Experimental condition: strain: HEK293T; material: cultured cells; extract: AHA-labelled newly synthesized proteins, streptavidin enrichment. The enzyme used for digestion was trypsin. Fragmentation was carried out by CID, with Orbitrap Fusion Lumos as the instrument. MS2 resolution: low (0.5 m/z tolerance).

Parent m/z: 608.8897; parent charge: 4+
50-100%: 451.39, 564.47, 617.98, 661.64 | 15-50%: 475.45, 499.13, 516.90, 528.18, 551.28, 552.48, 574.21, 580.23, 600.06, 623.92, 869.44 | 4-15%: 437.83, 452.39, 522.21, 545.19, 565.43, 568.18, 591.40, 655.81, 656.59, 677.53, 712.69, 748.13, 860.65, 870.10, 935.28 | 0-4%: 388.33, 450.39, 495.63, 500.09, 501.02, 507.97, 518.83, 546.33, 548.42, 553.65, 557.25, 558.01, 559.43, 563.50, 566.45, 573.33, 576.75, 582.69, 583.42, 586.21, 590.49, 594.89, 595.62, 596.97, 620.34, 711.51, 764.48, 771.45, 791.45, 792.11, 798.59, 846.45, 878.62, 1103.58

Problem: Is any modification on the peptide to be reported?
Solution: Yes. Modification list: a TMTpro tag on the N-terminus, a TMTpro tag on K2 and a TMTpro tag on K14.

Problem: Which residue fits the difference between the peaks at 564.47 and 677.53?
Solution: The gap comes to 113.06. The residue that fits is leucine or isoleucine (L/I), residue mass 113.08.

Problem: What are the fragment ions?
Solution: 451.39: y1; 452.39: y1 13C; 564.47: y2; 565.43: y2 13C; 655.81: b6++; 677.53: y3; 712.69: b7++; 748.13: b8++; 764.48: y4; 869.44: b11-H2O++; 878.62: b11++; 935.28: b12++

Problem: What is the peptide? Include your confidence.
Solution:
#1 (+304.21)-LK(+304.21)EFLALASSSLLK(+304.21) - secure, 99%